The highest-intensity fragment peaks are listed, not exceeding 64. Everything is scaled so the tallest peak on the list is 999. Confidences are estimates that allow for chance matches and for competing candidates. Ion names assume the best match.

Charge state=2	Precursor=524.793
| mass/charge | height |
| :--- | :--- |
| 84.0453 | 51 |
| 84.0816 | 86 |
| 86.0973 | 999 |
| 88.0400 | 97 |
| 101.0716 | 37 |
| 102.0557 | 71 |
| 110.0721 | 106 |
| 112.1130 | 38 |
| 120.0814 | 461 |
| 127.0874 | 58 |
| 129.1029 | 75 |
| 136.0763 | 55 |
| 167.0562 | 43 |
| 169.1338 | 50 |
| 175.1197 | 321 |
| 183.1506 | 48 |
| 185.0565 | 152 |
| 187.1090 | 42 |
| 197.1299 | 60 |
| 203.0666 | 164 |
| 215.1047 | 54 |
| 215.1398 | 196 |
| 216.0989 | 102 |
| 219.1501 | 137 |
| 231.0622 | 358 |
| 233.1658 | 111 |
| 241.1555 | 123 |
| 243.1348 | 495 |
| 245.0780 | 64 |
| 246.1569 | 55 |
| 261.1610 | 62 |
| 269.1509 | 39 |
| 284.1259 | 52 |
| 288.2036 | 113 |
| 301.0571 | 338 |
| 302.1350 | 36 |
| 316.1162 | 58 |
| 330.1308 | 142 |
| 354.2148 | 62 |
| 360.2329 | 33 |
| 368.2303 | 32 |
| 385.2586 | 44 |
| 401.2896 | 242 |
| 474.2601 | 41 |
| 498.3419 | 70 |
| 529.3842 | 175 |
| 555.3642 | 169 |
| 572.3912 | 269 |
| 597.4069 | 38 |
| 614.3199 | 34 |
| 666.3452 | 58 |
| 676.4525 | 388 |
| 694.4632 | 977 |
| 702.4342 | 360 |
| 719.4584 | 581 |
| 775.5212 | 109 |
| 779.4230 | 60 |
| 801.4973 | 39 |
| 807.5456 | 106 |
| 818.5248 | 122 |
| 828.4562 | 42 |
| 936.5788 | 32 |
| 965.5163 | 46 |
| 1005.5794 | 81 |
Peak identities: 175.1197 -> y1; 288.2036 -> y2; 401.2896 -> y3; 572.3912 -> y4; 719.4584 -> y5; 360.2329 -> y5^2; 818.5248 -> y6; 231.0622 -> b2; 330.1308 -> b3; 555.3642 -> y4-17; 702.4342 -> y5-17; 801.4973 -> y6-17; 88.0400 -> a1; 203.0666 -> a2; 302.1350 -> a3; 187.1090 -> internal-DV-28; 215.1047 -> internal-DV; 86.0973 -> imm(L/I); 120.0814 -> imm(F)
Candidate: DDVFK(carb)LLR (prob. 90%)
Monoisotopic mass: 1047.5713 Da
Bonds covered: 6 of 7
Neutral mass: 1047.571 Da
Stretches of unproven order: none

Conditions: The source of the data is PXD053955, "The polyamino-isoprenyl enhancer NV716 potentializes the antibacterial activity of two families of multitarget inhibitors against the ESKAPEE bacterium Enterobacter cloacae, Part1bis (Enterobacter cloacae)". The sample was prepared from Enterobacter cloacae. Sample details: strain: ATCC 23355; material: cell lysate; extract: streptavidin enrichment of click-labelled proteins. Proteolytic enzyme: trypsin. The mass spectrometer was Q Exactive Plus. These are deconvoluted peaks, so an ion of higher charge, the precursor included, can appear at its 1+ m/z.